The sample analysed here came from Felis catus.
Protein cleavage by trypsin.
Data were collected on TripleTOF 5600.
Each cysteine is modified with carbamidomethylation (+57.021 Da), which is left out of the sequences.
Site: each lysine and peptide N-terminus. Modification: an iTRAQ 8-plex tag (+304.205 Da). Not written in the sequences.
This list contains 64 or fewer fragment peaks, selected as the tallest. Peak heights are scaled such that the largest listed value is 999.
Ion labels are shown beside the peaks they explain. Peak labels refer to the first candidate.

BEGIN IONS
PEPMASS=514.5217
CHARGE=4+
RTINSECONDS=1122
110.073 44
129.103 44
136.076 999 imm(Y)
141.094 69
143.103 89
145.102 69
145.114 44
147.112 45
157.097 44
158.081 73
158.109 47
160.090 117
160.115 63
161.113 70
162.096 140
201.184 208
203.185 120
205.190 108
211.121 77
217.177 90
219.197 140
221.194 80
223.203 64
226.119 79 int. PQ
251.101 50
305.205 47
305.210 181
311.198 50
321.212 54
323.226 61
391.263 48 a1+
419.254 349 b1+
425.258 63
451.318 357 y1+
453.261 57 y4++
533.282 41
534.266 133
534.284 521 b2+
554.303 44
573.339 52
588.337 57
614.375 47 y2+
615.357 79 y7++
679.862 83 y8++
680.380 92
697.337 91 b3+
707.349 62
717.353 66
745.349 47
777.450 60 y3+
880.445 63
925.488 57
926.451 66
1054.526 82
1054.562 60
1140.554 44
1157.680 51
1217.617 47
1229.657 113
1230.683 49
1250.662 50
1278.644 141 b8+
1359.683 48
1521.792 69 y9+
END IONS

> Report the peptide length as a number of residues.
Its length is 11 residues.

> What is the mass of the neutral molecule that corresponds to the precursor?
Subtract 1.00728 from the m/z and multiply the result by 4: 2054.058 Da.

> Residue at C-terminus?
Lysine, K.

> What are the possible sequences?
NDYEARPQYYK (99%)